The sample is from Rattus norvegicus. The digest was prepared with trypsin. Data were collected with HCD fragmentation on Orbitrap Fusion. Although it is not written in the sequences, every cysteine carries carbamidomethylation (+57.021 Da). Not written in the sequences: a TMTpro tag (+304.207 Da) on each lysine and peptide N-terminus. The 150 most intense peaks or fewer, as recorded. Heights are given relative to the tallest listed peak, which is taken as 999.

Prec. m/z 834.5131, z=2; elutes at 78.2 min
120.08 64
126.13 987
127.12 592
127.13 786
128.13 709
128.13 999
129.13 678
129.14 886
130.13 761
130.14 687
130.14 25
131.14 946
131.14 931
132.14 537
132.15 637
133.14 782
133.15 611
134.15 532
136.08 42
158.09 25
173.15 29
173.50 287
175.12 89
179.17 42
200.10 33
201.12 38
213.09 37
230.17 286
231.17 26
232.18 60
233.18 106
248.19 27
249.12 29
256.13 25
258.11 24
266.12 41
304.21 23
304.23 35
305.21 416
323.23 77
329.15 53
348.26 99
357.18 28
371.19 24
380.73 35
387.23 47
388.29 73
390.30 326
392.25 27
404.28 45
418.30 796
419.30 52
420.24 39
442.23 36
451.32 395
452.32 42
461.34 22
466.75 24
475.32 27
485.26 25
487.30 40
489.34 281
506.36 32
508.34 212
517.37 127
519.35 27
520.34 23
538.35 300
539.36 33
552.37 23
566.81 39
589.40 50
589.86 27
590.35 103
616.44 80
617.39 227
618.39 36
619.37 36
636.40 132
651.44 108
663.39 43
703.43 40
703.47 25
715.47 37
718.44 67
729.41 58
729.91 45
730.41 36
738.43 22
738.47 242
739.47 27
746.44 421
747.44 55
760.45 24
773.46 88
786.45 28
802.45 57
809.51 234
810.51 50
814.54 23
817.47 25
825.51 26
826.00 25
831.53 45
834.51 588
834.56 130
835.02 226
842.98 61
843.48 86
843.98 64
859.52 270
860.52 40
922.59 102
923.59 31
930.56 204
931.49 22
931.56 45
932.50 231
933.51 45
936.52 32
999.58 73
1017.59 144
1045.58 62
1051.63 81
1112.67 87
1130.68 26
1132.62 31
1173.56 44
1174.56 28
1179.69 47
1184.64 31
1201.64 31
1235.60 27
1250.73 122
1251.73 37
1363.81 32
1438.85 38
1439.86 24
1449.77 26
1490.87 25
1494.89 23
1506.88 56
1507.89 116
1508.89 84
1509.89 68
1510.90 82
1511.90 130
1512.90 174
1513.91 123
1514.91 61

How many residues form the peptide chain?
Peptide length = 10 residues.

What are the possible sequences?
IAQEIASLSK - 99%

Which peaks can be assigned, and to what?
y1+ = 451.32 | y2+ = 538.35 | y3+ = 651.44 | y4+ = 738.47 | y5+ = 809.51 | y6+ = 922.59 | y7+ = 1051.63 | y8+ = 1179.69 | y8++ = 590.35 | y9+ = 1250.73 | b1+ = 418.30 | b2+ = 489.34 | b3+ = 617.39 | b4+ = 746.44 | b5+ = 859.52 | b6+ = 930.56 | b7+ = 1017.59 | b8+ = 1130.68 | y2-H2O+ = 520.34 | b4-NH3+ = 729.41 | b7-H2O+ = 999.58 | b8-H2O+ = 1112.67 | a1+ = 390.30 | a2+ = 461.34 | a3+ = 589.40 | a4+ = 718.44 | a5+ = 831.53 | precursor-H2O++ = 825.51 | precursor++ = 834.51 | int(AQ) = 200.10 | int(SL) = 201.12 | int(QE) = 258.11 | int(AQE) = 329.15 | int(QEI) = 371.19 | int(AQEI) = 442.23 | intact tag = 305.21 | tag reporter = 126.13 | tag reporter = 127.12 | tag reporter = 127.13 | tag reporter = 128.13 | tag reporter = 128.13 | tag reporter = 129.13 | tag reporter = 129.14 | tag reporter = 130.13 | tag reporter = 130.14 | tag reporter = 130.14 | tag reporter = 131.14 | tag reporter = 131.14 | tag reporter = 132.14 | tag reporter = 132.15 | tag reporter = 133.14 | tag reporter = 133.15 | tag reporter = 134.15 | b1+ M+1 = 419.30 | y1+ M+1 = 452.32 | y2+ M+1 = 539.36 | b3+ M+1 = 618.39 | b4-NH3+ M+1 = 730.41 | y4+ M+1 = 739.47 | b4+ M+1 = 747.44 | y5+ M+1 = 810.51 | precursor++ M+1 = 835.02 | b5+ M+1 = 860.52 | y6+ M+1 = 923.59 | b6+ M+1 = 931.56 | y9+ M+1 = 1251.73
Further peaks fit a co-eluting peptide: LGDLGGDISSVTFYHQGK, 3+, precursor 834.79. Ions: b2+ = 475.32 | y2+ = 508.34 | y3+ = 636.40 | b4+ = 703.43 | b5+ = 760.45 | y4+ = 773.46 | b6+ = 817.47 | b7+ = 932.50 | y5+ = 936.52 | b8+ = 1045.58 | b9+ = 1132.62 | y7+ = 1184.64